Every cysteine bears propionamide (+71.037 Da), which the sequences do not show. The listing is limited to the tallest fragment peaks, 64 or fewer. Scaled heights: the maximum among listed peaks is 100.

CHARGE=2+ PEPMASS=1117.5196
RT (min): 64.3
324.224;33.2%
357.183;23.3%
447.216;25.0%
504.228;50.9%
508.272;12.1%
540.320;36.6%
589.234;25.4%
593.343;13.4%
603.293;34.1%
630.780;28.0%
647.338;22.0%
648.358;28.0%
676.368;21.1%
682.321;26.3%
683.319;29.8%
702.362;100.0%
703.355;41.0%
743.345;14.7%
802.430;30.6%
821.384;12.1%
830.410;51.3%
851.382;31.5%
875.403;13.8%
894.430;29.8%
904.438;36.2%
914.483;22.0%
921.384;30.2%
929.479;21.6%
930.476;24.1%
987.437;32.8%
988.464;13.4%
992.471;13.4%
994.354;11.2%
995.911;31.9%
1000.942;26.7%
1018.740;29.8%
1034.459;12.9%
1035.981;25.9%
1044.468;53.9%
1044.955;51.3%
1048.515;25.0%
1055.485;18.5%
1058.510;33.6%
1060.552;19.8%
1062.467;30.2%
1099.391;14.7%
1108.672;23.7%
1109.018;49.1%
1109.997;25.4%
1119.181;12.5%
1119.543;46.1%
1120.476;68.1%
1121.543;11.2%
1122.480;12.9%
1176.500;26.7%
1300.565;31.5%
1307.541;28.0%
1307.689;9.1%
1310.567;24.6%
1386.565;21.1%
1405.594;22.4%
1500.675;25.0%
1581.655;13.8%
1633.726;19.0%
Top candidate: YPWGVVQVENENHCDFVK (very high, 99%)
Modified residues: only the fixed ones | Formula: C101H144N26O30S | Precursor mass error: -0.7 ppm | Bonds covered: 13 of 17 | Termini: one end was not made by the enzyme | Residues whose order the peaks leave open: P2-W3, E11-H13, F16-V17
Explained peaks:
y4: 508.272
y5: 682.321
y8: 1062.467
y9: 1176.500
y15++: 894.430
y17++: 1035.981
b4: 504.228
b5: 603.293
b6: 702.362
b7: 830.410
b8: 929.479
b9: 1058.510
b15++: 921.384
b17++: 1044.468
precursor-NH3++: 1109.018
b8 isotope: 930.476

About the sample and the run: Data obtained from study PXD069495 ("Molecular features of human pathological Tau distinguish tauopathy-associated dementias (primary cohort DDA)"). The sample under study is from Homo sapiens. The sample: material: cerebral cortex; clinical group: chronic traumatic encephalopathy; extract: sarkosyl-insoluble fraction. Enzymatic digestion was performed using trypsin. Source instrument: timsTOF Pro.